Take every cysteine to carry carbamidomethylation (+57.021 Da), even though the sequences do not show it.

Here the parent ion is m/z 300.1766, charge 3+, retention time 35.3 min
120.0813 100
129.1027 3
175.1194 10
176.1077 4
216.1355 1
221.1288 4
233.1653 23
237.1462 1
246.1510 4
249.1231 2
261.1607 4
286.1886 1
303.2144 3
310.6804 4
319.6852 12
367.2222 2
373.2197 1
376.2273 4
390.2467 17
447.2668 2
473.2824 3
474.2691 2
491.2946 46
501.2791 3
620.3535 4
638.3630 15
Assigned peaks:
  120.0813 immonium F
  175.1194 y1
  216.1355 SK internal
  221.1288 FT-CO internal
  233.1653 a2
  237.1462 y4-H2O 2+
  246.1510 y4 2+
  249.1231 FT internal
  261.1607 b2
  286.1886 y2-NH3
  303.2144 y2
  310.6804 y5-H2O 2+
  319.6852 y5 2+
  367.2222 y6-H2O 2+
  373.2197 y3-NH3
  376.2273 y6 2+
  390.2467 y3
  473.2824 y4-H2O
  474.2691 y4-NH3
  491.2946 y4
  620.3535 y5-H2O
  638.3630 y5
Match: FLFTSKR (prob. 99%)
Formula: C43H67N11O10
Protein match: Diphthine methyltransferase (DPH7, Q9BTV6)
Neutral mass: 897.508 Da

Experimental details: Species sampled: Homo sapiens. Digested with trypsin. Ions fragmented via HCD.